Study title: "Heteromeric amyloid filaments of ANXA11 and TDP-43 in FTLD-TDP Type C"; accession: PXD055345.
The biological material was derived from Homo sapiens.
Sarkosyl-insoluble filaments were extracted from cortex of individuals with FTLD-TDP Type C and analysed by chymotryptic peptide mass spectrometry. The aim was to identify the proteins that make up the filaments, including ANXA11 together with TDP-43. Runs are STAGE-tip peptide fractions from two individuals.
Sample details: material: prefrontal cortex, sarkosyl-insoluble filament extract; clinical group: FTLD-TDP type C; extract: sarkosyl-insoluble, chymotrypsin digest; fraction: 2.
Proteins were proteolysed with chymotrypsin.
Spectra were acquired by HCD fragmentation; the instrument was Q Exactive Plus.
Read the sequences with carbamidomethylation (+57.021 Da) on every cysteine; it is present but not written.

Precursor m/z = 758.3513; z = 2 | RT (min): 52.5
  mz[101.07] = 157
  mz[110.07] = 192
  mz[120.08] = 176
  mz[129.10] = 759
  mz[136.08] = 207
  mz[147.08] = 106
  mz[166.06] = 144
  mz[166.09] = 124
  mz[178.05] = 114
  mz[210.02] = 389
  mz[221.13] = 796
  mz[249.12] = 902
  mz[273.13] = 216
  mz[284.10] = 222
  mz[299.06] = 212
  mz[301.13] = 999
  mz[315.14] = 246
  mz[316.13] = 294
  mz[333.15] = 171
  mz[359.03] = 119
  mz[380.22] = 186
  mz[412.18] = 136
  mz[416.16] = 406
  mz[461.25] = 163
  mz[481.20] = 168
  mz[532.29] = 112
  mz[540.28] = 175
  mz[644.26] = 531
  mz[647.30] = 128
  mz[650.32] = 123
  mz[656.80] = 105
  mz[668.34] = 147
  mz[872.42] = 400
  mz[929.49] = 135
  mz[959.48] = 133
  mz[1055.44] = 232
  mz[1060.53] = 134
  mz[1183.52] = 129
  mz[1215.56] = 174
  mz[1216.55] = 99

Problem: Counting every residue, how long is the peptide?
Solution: 12 amino acid residues.

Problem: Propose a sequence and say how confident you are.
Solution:
1. YHDLDPNEAKQW [0.90]

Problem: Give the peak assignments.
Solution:
- 101.07: imm. Q
- 110.07: imm. H
- 136.08: imm. Y
- 273.13: a2
- 301.13: b2
- 316.13: y2-NH3
- 333.15: y2
- 412.18: internal PNEA
- 416.16: b3
- 461.25: y3
- 481.20: internal HDLD
- 532.29: y4
- 540.28: internal PNEAK
- 644.26: b5
- 647.30: b11-H2O^2
- 668.34: internal PNEAKQ
- 872.42: y7
- 1055.44: b9
- 1215.56: y10